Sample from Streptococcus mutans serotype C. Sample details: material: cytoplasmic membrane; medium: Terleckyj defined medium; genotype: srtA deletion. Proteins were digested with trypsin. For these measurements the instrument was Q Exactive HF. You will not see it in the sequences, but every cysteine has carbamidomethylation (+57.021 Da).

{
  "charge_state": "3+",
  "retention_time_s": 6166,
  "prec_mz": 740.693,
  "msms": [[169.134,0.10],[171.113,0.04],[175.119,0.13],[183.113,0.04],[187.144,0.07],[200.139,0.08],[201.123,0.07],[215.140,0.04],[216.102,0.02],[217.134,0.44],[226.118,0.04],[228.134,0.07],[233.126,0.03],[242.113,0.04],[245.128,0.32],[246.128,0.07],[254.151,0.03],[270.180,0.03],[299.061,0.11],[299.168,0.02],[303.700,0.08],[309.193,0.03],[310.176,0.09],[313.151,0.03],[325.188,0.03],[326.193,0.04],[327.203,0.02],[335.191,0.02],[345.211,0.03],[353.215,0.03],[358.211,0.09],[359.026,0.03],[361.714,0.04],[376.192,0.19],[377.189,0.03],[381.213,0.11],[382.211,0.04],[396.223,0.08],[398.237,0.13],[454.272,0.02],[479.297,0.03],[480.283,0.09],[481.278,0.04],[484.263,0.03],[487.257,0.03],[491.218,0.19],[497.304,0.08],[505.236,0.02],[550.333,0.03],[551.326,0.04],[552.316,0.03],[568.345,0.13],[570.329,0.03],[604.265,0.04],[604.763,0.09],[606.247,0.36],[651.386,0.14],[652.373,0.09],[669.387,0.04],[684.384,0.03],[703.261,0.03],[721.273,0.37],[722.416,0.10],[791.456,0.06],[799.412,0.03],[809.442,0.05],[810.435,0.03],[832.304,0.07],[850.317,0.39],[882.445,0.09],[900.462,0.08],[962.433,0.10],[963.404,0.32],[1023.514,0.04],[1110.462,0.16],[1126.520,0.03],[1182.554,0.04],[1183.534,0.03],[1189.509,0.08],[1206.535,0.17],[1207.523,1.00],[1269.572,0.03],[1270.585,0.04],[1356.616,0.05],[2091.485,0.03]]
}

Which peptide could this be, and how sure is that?
QVVAVATACIPFLEN[+0.9840]DDSNR 0.99

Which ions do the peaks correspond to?
175.119	y1
376.192	y3
491.218	y4
606.247	y5
721.273	y6
850.317	y7
963.404	y8
1110.462	y9
1207.523	y10
604.265	y10^2
228.134	b2
327.203	b3
398.237	b4
497.304	b5
568.345	b6
669.387	b7
900.462	b9
703.261	y6-H2O
832.304	y7-H2O
1189.509	y10-H2O
309.193	b3-H2O
310.176	b3-NH3
381.213	b4-NH3
479.297	b5-H2O
480.283	b5-NH3
550.333	b6-H2O
551.326	b6-NH3
651.386	b7-H2O
652.373	b7-NH3
722.416	b8-H2O
882.445	b9-H2O
200.139	a2
171.113	VA internal
217.134	PF-CO internal
245.128	PF internal
270.180	VVA internal
358.211	IPF internal
487.257	PFLE internal

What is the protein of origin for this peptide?
DNA-directed RNA polymerase subunit beta (rpoB, Q8DS46), residues 621 to 640.

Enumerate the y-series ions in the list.
y1, y3, y4, y5, y6, y7, y8, y9 and y10.